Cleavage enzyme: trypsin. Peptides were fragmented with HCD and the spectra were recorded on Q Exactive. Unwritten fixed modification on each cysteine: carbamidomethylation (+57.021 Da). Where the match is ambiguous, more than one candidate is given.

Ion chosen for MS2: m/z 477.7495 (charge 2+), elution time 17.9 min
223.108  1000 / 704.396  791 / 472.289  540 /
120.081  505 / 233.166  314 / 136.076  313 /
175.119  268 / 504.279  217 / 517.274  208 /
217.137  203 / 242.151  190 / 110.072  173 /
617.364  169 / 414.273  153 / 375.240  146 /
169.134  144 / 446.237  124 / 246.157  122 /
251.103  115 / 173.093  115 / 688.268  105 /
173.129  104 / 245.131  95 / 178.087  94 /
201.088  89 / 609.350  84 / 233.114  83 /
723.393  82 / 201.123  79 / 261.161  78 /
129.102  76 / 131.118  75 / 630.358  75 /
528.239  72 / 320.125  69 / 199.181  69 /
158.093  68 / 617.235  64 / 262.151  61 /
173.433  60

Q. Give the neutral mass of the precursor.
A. 953.484 Da = 2 × (m/z − 1.00728).

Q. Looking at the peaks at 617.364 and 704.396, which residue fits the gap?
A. The gap comes to 87.032. The residue that fits is serine (S), residue mass 87.032.

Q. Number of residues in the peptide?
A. 8 residues.

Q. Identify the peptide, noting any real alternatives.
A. SYSLESIR (very strong)

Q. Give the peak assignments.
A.
136.076 imm. Y
158.093 y1-17
173.129 int(SL-28)
175.119 y1
201.123 int(SL)
223.108 a2
251.103 b2
320.125 b3-18
375.240 y3
504.279 y4
617.364 y5
704.396 y6

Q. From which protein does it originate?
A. Ribonuclease 1 (RNS1, P42813), residues 164 to 171 (not unique: other genes encoding it, 3).

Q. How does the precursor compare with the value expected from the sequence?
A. We calculate m/z 477.7482, so the error is +2.8 ppm.

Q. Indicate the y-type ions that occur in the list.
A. y1, y3, y4, y5 and y6.

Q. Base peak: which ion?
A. m/z 223.108 = a2; the first 2 residues (SY), charge 1+, minus CO.